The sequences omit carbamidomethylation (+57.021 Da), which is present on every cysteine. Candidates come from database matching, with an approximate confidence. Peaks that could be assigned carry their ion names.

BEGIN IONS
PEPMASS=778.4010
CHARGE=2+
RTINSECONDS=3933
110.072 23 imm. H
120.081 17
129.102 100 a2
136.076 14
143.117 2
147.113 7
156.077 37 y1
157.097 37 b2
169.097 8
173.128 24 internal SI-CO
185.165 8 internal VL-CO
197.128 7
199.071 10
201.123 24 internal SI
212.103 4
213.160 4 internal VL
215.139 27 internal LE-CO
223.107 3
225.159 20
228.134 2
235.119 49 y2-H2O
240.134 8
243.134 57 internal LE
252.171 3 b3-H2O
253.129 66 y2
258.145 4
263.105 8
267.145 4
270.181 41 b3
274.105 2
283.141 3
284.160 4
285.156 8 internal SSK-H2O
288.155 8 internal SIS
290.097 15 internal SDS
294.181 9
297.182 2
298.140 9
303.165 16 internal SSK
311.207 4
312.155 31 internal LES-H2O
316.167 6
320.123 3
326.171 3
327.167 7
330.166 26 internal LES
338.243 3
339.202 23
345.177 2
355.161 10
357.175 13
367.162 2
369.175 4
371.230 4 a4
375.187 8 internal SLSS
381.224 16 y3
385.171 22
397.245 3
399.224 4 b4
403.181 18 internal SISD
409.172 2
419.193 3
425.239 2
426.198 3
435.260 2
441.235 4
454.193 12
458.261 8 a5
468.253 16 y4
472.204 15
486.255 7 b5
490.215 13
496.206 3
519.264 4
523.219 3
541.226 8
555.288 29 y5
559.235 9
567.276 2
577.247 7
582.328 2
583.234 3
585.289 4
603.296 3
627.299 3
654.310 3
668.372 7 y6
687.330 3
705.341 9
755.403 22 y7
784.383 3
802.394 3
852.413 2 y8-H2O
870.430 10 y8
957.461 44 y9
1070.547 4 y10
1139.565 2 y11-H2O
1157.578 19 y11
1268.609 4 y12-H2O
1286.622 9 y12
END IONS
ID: GVLESISDSLSSKPH (confidence 99%)
Mods: none
Calculated monoisotopic mass: 1554.7890 Da
Matched intensity: 69%
Bond coverage: 13 of 14
Protein: Ubiquitin-activating enzyme E1 1 (UBA1, P22515)
Specificity: one end was not made by the enzyme

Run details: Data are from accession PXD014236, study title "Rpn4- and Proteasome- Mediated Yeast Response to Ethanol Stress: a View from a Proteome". The sample was obtained from Saccharomyces cerevisiae. Recorded for this sample: medium: YPD. The peptides result from digestion with trypsin. Acquired on Q Exactive HF.